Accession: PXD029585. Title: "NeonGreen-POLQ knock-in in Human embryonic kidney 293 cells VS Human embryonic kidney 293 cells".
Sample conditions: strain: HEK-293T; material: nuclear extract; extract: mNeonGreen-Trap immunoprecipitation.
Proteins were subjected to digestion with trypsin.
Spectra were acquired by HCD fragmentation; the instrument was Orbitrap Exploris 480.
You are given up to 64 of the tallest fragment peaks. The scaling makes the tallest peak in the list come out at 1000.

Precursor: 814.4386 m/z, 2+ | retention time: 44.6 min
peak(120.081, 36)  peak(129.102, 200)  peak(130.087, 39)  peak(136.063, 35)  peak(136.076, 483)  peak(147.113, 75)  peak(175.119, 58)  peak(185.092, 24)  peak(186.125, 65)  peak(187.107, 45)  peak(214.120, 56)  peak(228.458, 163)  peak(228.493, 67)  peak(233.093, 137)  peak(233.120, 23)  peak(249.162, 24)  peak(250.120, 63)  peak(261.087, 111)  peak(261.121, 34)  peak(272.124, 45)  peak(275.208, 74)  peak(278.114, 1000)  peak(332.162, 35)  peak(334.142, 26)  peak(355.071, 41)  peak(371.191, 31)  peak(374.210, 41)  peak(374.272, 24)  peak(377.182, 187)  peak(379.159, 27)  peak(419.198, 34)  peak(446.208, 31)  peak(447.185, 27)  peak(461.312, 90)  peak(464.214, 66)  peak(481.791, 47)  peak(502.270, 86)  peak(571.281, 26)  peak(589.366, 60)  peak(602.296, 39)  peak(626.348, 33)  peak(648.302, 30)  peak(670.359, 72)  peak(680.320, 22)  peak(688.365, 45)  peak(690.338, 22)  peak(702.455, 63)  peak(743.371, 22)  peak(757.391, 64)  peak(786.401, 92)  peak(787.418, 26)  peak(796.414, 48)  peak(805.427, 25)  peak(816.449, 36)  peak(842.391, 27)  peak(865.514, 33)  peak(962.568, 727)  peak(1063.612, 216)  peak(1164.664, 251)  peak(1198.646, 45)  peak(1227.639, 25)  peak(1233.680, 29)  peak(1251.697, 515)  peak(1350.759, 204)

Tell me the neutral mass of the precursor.
Take the m/z, subtract 1.00728, multiply what remains by 2, and you get 1626.863 Da.

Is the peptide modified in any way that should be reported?
None to report.

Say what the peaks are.
147.113 [y1]; 275.208 [y2]; 374.272 [y3]; 461.312 [y4]; 589.366 [y5]; 702.455 [y6]; 865.514 [y7]; 962.568 [y8]; 481.791 [y8++]; 1063.612 [y9]; 1164.664 [y10]; 1251.697 [y11]; 626.348 [y11++]; 1350.759 [y12]; 278.114 [b2]; 377.182 [b3]; 464.214 [b4]; 129.102 [y1-H2O]; 130.087 [y1-NH3]; 1233.680 [y11-H2O]; 261.087 [b2-NH3]; 446.208 [b4-H2O]; 447.185 [b4-NH3]; 648.302 [b6-H2O]; 250.120 [a2]; 805.427 [parent-H2O++]; 186.125 [internal-NV-CO]; 187.107 [internal-VS]; 214.120 [internal-NV]; 261.121 [internal-PY]; 374.210 [internal-PYL]; 502.270 [internal-PYLQ]; 688.365 [internal-PYLQSV]; 136.076 [Imm-Y]

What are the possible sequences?
YNVSTTPYLQSVKK
How sure: 99%
Other possibilities: none

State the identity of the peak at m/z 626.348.
Assignment for m/z 626.348: y11++, i.e. the last 11 residues (STTPYLQSVKK), charge 2+.